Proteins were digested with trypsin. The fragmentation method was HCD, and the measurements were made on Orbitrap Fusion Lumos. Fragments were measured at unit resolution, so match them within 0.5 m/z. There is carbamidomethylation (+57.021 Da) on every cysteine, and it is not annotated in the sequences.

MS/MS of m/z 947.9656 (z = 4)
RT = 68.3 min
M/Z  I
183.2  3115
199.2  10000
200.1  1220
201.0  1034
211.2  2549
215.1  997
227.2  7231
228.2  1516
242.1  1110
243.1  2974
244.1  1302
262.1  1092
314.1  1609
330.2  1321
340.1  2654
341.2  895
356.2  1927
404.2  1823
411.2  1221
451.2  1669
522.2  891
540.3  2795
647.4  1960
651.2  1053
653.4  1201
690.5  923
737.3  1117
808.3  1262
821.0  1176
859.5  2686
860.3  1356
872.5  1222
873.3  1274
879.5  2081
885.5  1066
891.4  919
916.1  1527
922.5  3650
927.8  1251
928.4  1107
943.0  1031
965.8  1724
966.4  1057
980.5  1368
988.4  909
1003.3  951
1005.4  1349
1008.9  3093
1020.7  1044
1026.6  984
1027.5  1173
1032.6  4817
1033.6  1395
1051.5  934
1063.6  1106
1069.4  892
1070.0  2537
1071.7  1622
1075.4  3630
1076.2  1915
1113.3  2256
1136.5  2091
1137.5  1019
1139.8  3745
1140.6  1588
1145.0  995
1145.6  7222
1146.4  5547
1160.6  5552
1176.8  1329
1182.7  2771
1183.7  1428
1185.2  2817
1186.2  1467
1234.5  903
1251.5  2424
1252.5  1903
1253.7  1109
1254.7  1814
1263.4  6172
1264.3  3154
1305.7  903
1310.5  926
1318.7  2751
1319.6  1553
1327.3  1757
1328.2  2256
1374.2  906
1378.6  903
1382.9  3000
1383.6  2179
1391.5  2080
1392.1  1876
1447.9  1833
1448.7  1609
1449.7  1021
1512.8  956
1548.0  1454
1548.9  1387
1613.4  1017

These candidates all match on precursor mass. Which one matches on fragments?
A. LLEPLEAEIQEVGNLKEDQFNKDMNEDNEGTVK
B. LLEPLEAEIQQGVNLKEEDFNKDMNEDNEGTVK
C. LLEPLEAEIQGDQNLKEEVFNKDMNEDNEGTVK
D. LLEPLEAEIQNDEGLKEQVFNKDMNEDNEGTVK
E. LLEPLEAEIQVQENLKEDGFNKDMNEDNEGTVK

(B)
Number of matched b and y ions: 25 for A, 31 for B, 27 for C, 26 for D and 25 for E.

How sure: 0.90
Fragment matches: 199.2 = a2, 227.2 = b2, 330.2 = y3-NH3, 356.2 = b3, 404.2 = y4, 647.4 = y6, 690.5 = y12^2+, 821.0 = y14^2+, 873.3 = y8-H2O, 891.4 = y8, 943.0 = y16^2+, 988.4 = y9-NH3, 1005.4 = y9, 1032.6 = y27^3+, 1071.7 = y18^2+, 1075.4 = b19^2+ or y28^3+, 1136.5 = y10, 1137.5 = y10 13C, 1139.8 = b20-H2O^2+, 1145.6 = y30^3+, 1185.2 = y20^2+, 1234.5 = y21^2+ or y11-NH3, 1251.5 = y11, 1252.5 = y11 13C, 1263.4 = y22^2+, 1327.3 = y23^2+ or b23^2+, 1391.5 = y24^2+, 1447.9 = y25^2+, 1548.0 = y27^2+